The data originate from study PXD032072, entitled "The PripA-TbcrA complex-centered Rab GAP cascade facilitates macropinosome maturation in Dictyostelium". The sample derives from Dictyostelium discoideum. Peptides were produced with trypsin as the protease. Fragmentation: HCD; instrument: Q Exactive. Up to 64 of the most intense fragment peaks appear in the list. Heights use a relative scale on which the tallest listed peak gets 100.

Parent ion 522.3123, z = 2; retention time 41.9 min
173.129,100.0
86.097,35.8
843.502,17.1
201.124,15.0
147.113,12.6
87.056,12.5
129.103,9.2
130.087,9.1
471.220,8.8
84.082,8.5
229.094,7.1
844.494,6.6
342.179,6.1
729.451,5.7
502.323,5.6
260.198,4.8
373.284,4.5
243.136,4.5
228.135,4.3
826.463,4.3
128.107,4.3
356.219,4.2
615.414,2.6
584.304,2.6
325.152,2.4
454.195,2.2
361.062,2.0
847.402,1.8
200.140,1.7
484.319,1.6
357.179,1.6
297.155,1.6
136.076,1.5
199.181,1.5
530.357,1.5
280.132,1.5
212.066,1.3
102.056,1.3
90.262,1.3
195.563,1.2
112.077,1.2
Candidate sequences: {"SLNNLELIK": 0.99}
PTMs: none
Formula: C46H82N12O15
Monoisotopic mass: 1042.6023 Da
Cleavages seen: 7 of 8
From protein: Major vault protein beta (mvpB, P54659)
Protein positions: 761-769
Taxon: Dictyostelium discoideum
Neutral mass: 1042.610 Da
Peaks accounted for:
| m/z | ion |
|---|---|
| 84.082 | imm K-NH3 |
| 86.097 | imm L/I |
| 87.056 | imm N |
| 102.056 | imm E |
| 129.103 | y1-H2O |
| 130.087 | y1-NH3 |
| 147.113 | y1 |
| 173.129 | a2 |
| 200.140 | internal-LN-CO |
| 201.124 | b2 |
| 228.135 | internal-LN |
| 229.094 | internal-NN |
| 243.136 | internal-LE |
| 260.198 | y2 |
| 297.155 | b3-H2O |
| 342.179 | internal-LNN |
| 356.219 | y6-H2O²⁺ |
| 357.179 | internal-NLE |
| 373.284 | y3 |
| 471.220 | internal-NNLE |
| 484.319 | y4-H2O |
| 502.323 | y4 |
| 615.414 | y5 |
| 729.451 | y6 |
| 826.463 | y7-NH3 |
| 843.502 | y7 |